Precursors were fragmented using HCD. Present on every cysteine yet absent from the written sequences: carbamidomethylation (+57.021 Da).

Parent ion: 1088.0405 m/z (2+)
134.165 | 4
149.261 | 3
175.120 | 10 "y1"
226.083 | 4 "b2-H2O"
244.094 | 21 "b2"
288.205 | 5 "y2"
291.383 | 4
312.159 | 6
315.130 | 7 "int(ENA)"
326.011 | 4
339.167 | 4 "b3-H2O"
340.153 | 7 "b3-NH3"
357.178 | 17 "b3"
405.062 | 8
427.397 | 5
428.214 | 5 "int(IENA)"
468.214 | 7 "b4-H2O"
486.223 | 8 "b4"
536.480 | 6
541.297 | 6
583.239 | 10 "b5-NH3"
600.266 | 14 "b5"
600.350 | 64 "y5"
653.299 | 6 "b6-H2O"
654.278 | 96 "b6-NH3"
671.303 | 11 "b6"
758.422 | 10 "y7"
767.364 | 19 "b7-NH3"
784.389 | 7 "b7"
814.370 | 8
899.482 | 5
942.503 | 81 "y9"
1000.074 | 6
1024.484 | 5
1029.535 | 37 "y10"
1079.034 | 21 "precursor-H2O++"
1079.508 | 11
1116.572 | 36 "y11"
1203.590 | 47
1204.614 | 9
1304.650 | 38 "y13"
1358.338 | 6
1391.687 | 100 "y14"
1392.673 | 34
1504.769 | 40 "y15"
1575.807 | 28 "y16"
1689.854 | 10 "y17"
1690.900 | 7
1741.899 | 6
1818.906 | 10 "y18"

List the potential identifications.
QDIENALSTSSSPSGTPTNLR (confidence 0.99)

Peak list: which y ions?
y1, y2, y5, y7, y9, y10, y11, y13, y14, y15, y16, y17 and y18.